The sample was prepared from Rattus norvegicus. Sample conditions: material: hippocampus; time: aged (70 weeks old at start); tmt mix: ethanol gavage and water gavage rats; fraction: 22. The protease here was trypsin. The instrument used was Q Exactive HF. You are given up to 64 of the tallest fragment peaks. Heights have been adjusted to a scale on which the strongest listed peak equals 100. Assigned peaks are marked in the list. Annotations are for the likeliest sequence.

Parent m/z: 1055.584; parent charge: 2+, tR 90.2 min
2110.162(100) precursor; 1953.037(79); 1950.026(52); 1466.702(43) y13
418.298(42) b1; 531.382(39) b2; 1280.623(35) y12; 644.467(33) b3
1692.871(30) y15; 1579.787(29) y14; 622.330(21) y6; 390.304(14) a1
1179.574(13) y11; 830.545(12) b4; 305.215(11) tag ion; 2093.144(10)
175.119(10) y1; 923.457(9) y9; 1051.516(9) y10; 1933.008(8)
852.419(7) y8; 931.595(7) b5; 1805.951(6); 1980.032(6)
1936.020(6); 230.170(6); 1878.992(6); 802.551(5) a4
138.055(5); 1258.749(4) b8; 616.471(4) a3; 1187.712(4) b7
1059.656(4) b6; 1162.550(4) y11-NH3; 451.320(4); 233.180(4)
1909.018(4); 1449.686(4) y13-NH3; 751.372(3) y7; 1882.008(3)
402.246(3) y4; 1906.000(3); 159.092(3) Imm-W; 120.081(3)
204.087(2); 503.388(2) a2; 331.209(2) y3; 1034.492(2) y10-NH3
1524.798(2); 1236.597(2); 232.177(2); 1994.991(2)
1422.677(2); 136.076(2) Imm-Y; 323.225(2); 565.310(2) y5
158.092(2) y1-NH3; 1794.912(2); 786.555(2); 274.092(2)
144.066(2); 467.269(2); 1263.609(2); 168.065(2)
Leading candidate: (tmtpro)-LLLWTQQATEGYAGVR
Estimated probability: 99%
Modifications: a TMTpro tag on the N-terminus | Formula: C90[13C]7H153N23[15N]2O27 | Monoisotopic mass: 2109.1543 Da | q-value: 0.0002 | Source protein: Dystonin (Dst, A0A8I5ZQD4) | Protein positions: 335-350 | Residues whose order the peaks leave open: G14-V15